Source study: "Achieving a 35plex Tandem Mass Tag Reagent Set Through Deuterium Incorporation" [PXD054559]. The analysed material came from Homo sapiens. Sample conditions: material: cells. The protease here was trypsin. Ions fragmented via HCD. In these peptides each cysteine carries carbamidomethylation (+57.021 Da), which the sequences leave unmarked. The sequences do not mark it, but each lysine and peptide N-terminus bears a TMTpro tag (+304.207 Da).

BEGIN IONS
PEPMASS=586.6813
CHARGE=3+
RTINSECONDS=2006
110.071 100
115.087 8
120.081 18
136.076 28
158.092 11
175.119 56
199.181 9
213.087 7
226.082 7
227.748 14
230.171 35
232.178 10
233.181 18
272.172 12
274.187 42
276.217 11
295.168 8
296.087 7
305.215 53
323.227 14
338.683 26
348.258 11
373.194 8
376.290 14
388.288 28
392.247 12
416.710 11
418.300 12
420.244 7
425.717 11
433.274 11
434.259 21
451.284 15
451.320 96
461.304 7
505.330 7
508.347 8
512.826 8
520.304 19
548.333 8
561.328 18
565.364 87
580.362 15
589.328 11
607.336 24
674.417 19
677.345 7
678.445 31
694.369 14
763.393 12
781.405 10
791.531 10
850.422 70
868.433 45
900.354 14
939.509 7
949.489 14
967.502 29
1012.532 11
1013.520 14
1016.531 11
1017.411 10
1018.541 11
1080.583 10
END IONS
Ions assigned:
- 451.320: y1 +K
- 565.364: y2 +N
- 678.445: y3 +I
- 791.531: y4 +L
- 392.247: b1 +S
- 520.304: b2 +Q
- 607.336: b3 +S
- 694.369: b4 +S
- 781.405: b5 +S
- 868.433: b6 +S
- 967.502: b7 +V
- 1080.583: b8 +L
- 548.333: y2-17
- 589.328: b3-18
- 677.345: b4-17
- 763.393: b5-18
- 850.422: b6-18
- 949.489: b7-18
- 939.509: a7
- 305.215: tag ion
Peptide: SQSSSSVLINK
P(correct): 99%
Mods: only the fixed ones; Molecular formula: C63[13C]14H134N16[15N]4O25; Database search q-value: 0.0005; From protein: Pleckstrin homology domain-containing family G member 1 (PLEKHG1, Q9ULL1); Position in protein: 1181-1191; Observed mass: 1757.022 Da; Residues whose order the peaks leave open: none